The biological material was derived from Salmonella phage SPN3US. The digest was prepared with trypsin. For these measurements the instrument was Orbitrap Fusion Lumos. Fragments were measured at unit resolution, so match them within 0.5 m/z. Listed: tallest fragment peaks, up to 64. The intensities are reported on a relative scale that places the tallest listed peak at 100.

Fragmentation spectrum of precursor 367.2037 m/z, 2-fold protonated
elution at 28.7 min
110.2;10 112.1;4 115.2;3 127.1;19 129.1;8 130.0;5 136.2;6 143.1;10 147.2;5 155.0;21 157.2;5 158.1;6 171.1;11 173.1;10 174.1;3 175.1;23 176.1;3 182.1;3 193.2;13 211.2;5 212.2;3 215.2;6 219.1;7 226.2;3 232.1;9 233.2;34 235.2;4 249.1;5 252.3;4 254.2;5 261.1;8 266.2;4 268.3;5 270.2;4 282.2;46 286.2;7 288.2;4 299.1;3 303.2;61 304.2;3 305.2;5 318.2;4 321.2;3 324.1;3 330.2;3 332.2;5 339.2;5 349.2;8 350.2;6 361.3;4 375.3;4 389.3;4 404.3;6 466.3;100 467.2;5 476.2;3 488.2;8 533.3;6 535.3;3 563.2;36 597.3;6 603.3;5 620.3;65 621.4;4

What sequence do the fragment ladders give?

The precursor appears at m/z 367.2037 with charge 2+; its neutral mass is 732.393 Da.

The y series goes from the C-terminus, and its starting value is water plus a proton (19.018):
y1 175.1: +156.1 = R
y2 232.1: +57.0 = G
y3 303.2: +71.1 = A
y4 466.3: +163.1 = Y
y5 563.2: +96.9 = P
y6 620.3: +57.1 = G
From: last y ion; to: whole peptide (MH+); difference: 113.1 = L/I

The peptide matched here is LGPYAGR; its mass is calculated as 732.392 Da. Caveat: nothing in these steps tells L from I.

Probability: 0.99
Annotated peaks: Imm-Y (136.2), a2 (143.1), y1-17 (158.1), b2 (171.1), y1 (175.1), y2 (232.1), y5^2 (282.2), y3 (303.2), y4 (466.3), y4 M+1 (467.2), y5 (563.2), y6-17 (603.3), y6 (620.3), y6 M+1 (621.4)